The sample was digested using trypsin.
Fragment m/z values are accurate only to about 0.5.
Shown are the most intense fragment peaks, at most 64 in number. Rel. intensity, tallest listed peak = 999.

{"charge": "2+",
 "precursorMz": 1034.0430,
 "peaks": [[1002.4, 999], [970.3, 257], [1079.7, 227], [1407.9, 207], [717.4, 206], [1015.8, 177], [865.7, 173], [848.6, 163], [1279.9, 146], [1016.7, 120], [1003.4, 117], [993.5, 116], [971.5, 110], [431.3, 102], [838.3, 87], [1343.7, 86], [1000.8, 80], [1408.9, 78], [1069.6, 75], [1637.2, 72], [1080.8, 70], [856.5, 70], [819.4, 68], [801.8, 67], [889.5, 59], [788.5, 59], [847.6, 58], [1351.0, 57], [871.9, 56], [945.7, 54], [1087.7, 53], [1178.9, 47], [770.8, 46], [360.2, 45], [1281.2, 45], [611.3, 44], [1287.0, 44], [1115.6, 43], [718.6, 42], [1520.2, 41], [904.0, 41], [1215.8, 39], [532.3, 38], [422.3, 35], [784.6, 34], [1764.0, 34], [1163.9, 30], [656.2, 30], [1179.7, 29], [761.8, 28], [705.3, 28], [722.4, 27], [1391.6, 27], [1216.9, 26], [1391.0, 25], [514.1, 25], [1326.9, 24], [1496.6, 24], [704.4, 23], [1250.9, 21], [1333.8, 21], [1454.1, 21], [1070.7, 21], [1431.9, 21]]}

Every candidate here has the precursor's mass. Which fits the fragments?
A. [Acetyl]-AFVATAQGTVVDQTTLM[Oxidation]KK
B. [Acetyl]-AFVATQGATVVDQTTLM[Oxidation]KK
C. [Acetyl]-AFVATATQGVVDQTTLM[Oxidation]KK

B, namely [Acetyl]-AFVATQGATVVDQTTLM[Oxidation]KK. Per candidate, the matched b and y ions number 15 for A, 19 for B and 14 for C.

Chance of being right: 99%
Peak assignments: 360.2 b3 | 422.3 y3 | 431.3 b4 | 532.3 b5 | 704.4 y13++ | 717.4 b7 | 718.6 b7 M+1 | 788.5 b8 | 847.6 y7-H2O | 848.6 y7-NH3 | 865.7 y7 | 889.5 b9 | 904.0 y17++ | 1069.6 b11-H2O | 1079.7 y9 | 1080.8 y9 M+1 | 1087.7 b11 | 1178.9 y10 | 1179.7 y10 M+1 | 1279.9 y11 | 1333.8 y12-NH3 | 1407.9 y13 | 1408.9 y13 M+1 | 1431.9 b14